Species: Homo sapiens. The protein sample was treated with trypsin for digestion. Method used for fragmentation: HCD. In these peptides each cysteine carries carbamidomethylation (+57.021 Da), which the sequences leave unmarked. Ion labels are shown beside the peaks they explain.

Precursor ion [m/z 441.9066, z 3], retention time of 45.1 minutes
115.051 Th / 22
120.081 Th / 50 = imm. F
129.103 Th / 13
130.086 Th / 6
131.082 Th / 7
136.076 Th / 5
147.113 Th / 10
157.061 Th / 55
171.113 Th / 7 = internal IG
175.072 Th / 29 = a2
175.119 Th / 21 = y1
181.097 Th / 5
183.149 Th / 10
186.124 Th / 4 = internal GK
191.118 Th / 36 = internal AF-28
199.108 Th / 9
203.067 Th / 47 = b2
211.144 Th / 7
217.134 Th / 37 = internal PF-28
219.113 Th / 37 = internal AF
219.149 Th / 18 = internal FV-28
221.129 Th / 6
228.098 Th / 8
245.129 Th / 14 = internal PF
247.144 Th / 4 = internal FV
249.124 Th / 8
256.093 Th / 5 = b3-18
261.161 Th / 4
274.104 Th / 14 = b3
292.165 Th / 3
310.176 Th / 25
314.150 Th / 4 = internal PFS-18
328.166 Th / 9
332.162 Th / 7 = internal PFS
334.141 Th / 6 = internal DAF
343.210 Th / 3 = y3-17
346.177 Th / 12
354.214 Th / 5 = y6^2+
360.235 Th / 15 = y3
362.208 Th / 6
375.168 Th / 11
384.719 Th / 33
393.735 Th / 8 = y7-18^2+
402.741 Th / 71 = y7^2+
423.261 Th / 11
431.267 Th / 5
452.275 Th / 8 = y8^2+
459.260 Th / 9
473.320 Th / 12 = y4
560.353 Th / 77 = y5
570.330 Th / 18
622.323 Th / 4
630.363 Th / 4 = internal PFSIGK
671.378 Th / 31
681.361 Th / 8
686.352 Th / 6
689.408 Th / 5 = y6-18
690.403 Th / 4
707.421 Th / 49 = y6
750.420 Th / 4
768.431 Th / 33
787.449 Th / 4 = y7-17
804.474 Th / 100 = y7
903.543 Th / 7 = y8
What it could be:
  SDAFVPFSIGKR [high, 99%]
Modifications: none; Formula: C61H94N16O17; Monoisotopic mass: 1322.6983 Da; Mass error: -0.2 ppm; Bonds covered: 9 of 11; Observed mass: 1322.698 Da